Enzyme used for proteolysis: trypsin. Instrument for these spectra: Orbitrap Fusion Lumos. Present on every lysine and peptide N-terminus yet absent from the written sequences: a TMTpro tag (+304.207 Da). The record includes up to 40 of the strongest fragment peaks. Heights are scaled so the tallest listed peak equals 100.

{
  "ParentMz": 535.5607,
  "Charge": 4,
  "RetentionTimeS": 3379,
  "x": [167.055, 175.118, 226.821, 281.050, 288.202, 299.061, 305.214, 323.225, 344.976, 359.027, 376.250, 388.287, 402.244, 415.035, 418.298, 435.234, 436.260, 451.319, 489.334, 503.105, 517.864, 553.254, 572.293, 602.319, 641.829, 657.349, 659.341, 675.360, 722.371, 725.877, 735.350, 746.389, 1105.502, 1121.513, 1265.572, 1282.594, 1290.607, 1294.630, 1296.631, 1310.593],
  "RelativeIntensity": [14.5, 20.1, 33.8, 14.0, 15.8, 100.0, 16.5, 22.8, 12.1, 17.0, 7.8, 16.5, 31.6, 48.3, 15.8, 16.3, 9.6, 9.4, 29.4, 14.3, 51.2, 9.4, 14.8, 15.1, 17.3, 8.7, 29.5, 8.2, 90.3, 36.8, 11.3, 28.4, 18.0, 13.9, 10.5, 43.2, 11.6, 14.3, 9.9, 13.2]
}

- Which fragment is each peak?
  175.118 y1; 305.214 tag ion; 418.298 b1; 435.234 y3; 489.334 b2; 517.864 b4(2+); 553.254 y9(2+); 572.293 y4; 735.350 y5; 1105.502 y9

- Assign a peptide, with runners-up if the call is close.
  1) LALKPGSEYHYPR, probability 0.99

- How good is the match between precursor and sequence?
  The deviation from the calculated m/z of 535.5606 is +0.2 ppm.

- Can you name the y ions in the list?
  y1, y3, y4, y5 and y9.